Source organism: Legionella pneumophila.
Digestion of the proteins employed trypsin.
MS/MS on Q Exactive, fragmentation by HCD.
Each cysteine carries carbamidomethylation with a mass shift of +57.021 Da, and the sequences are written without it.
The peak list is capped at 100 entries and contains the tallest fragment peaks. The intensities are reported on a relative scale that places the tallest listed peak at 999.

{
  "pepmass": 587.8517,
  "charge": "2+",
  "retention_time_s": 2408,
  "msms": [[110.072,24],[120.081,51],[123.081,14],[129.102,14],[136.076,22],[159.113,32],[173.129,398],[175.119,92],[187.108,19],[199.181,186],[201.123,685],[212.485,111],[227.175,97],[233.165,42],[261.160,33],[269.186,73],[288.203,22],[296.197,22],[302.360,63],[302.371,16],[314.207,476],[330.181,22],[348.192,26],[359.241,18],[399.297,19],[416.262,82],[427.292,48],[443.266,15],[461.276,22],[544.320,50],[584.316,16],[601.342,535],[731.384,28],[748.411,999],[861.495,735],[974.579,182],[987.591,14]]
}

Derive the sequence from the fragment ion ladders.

The precursor ion (m/z 587.8517, charge 2+) has a neutral mass of 1173.689 Da.

y series, read from the C-terminus, beginning at water plus a proton (19.018):
y1 175.119: +156.101 = R
y2 288.203: +113.084 = L/I
y3 359.241: +71.038 = A
y4 416.262: +57.021 = G
y5 544.320: +128.058 = Q
y6 601.342: +57.022 = G
y7 748.411: +147.069 = F
y8 861.495: +113.084 = L/I
y9 974.579: +113.084 = L/I
Taking the last y ion from MH+ leaves 200.12 = possibly L/I + S, or T + V (order not shown)

The b series goes from the N-terminus, and its starting value is a proton (1.007):
b2 201.123: +200.116 = possibly L/I + S, or T + V (order not shown)
b3 314.207: +113.084 = L/I
b4 427.292: +113.085 = L/I

These singly charged ions give only part of the sequence: <200.116>LLFGQGALR. Each L may be isoleucine.

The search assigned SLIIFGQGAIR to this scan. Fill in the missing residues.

200.116: SL, 200.116 by calculation
Peptide mass: 1173.687 Da (calculated).

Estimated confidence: 99%
Explained peaks: 120.081 is imm F | 173.129 is a(2) | 175.119 is y(1) | 199.181 is internal LI-28 | 201.123 is b(2) | 227.175 is internal LI | 233.165 is internal IF-28 | 261.160 is internal IF | 288.203 is y(2) | 296.197 is b(3)-18 | 314.207 is b(3) | 359.241 is y(3) | 399.297 is a(4) | 416.262 is y(4) | 427.292 is b(4) | 544.320 is y(5) | 584.316 is y(6)-17 | 601.342 is y(6) | 731.384 is y(7)-17 | 748.411 is y(7) | 861.495 is y(8) | 974.579 is y(9)